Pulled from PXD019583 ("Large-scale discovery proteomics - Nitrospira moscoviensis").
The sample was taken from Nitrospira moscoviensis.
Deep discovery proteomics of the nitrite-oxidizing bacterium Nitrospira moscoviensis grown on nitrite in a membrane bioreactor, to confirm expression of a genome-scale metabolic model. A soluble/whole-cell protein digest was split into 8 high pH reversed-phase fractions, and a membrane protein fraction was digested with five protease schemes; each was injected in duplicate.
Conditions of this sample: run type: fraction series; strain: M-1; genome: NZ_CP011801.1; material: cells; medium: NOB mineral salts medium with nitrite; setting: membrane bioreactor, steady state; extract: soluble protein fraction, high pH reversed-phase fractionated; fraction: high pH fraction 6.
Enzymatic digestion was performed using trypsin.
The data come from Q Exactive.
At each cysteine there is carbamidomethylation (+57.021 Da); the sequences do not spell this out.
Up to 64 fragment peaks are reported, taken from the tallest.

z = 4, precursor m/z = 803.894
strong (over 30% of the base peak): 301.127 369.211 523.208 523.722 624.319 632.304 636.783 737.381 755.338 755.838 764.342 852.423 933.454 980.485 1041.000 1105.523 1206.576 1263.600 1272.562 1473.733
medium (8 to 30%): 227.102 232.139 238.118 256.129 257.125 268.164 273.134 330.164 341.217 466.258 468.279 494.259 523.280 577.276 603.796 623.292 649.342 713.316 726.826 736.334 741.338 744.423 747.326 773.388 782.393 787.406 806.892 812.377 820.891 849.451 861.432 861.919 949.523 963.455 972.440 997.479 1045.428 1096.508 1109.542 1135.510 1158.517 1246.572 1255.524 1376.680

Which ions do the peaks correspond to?
232.139 -> y2 | 466.258 -> y4 | 523.280 -> y5 | 624.319 -> y6 | 369.211 -> y7^2 | 852.423 -> y8 | 980.485 -> y9 | 1109.542 -> y10 | 1206.576 -> y11 | 603.796 -> y11^2 | 1263.600 -> y12 | 632.304 -> y12^2 | 1376.680 -> y13 | 1473.733 -> y14 | 737.381 -> y14^2 | 301.127 -> b2 | 577.276 -> b4 | 1045.428 -> b8 | 1158.517 -> b9 | 1272.562 -> b10 | 636.783 -> b10^2 | 764.342 -> b13^2 | 820.891 -> b14^2 | 963.455 -> y9-NH3 | 1246.572 -> y12-NH3 | 623.292 -> y12-H2O^2 | 1255.524 -> b10-NH3 | 726.826 -> b12-H2O^2 | 755.338 -> b13-H2O^2 | 755.838 -> b13-NH3^2 | 812.377 -> b14-NH3^2 | 861.432 -> b15-H2O^2 | 861.919 -> b15-NH3^2 | 273.134 -> a2 | 227.102 -> internal PE | 238.118 -> internal PTG-H2O | 256.129 -> internal PTG | 268.164 -> internal PIG | 330.164 -> internal DLT | 468.279 -> internal PTGIV | 494.259 -> internal PIGPE

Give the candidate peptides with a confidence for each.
{"HYYITHDDINPTGIVPIGPEQDLTGPHGR": "near certain"}

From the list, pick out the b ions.
b2, b4, b8, b9, b10, b13 and b14.

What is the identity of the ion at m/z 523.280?
Peak at m/z 523.280, assigned y5: the last 5 residues (GPHGR), charge 1+.